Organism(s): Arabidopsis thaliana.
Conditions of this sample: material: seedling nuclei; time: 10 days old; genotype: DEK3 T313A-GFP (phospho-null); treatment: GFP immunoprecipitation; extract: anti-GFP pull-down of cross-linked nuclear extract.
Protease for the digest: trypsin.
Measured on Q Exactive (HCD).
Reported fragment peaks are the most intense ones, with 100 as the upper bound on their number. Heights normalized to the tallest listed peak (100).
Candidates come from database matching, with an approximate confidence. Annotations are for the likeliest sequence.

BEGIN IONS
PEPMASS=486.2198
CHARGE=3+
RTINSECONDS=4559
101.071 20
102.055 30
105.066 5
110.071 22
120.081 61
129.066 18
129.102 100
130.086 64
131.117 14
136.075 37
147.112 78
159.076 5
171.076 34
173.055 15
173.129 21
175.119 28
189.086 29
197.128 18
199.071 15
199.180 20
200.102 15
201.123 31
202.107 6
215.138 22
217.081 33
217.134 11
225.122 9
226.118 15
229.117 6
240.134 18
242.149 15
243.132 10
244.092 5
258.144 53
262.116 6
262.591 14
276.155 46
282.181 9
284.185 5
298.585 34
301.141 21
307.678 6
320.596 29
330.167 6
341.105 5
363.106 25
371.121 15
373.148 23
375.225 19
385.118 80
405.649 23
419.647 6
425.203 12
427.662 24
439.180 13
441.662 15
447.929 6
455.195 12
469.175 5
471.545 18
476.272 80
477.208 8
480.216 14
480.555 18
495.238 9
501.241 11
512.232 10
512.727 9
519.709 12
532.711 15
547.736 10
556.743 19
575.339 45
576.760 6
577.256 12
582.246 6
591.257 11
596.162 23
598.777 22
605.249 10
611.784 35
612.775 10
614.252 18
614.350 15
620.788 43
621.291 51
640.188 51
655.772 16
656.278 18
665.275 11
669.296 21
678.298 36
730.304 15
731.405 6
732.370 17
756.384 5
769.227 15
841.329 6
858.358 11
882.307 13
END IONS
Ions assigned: y1 at 147.112 | y2 at 276.155 | y3 at 375.225 | y4 at 476.272 | y5 at 575.339 | y11²⁺ at 620.788 | y12²⁺ at 678.298 | b2 at 217.081 | b6 at 640.188 | b7 at 769.227 | b8 at 882.307 | y1-H2O at 129.102 | y1-NH3 at 130.086 | y2-H2O at 258.144 | y8-NH3²⁺ at 477.208 | y9-H2O²⁺ at 512.232 | y9-NH3²⁺ at 512.727 | y10-NH3²⁺ at 576.760 | y11-H2O²⁺ at 611.784 | y12-H2O²⁺ at 669.296 | b2-H2O at 199.071 | a2 at 189.086 | precursor-H2O³⁺ at 480.216 | TVE internal at 330.167 | imm(Q) at 101.071 | imm(E) at 102.055 | precursor-H2O³⁺ 13C at 480.555 | y11²⁺ 13C at 621.291
Shortlist:
- TDAQADEIVTVEK with a calcium ion in place of two protons (+37.947 Da); the site is not settled | 90%
Observed mass: 1455.638 Da